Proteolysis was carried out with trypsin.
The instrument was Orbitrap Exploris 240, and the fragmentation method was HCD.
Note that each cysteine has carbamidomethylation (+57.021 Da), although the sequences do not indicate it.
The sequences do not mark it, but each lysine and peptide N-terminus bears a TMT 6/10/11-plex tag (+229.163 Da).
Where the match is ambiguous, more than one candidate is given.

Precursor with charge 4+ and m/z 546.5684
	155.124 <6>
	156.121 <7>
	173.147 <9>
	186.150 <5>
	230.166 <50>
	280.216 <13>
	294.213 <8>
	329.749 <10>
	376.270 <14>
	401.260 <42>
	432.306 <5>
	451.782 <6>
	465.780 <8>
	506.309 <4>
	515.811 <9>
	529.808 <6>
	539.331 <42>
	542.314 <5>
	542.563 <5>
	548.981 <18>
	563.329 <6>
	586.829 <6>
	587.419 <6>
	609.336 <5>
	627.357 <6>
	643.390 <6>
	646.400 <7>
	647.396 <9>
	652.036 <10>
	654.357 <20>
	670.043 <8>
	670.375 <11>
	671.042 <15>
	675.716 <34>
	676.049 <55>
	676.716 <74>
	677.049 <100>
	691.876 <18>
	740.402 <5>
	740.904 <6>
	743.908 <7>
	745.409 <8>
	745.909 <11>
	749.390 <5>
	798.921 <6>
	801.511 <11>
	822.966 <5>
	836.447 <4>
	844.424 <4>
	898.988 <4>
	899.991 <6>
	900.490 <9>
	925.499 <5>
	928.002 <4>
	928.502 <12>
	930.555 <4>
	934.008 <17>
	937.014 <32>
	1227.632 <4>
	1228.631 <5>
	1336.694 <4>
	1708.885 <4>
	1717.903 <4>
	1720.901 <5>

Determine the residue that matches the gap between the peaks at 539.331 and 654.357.
Observed 115.026, residue mass 115.027, matched to aspartate (D).

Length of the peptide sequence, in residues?
Number of residues: 10.

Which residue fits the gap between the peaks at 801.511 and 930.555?
The difference is 129.044, which corresponds to glutamate (E), residue mass 129.043.

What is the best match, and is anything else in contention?
KVDEQNKDYK, probability 99%

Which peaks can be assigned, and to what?
230.166  whole tag
294.213  b1^2
376.270  y1
401.260  b3^2
465.780  b4^2
506.309  y4^2
529.808  b5^2
539.331  y2
542.314  p-NH3^4
542.563  p-NH3^4+i
548.981  b8^3
563.329  y5^2
586.829  b6^2
587.419  b1
627.357  y6^2
654.357  y3
691.876  y7^2
749.390  y8^2
798.921  y9^2
801.511  b3
822.966  b8^2
930.555  b4

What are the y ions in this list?
y1, y2, y3, y4, y5, y6, y7, y8 and y9.

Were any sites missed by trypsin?
Yes, 2: after K1 and K7.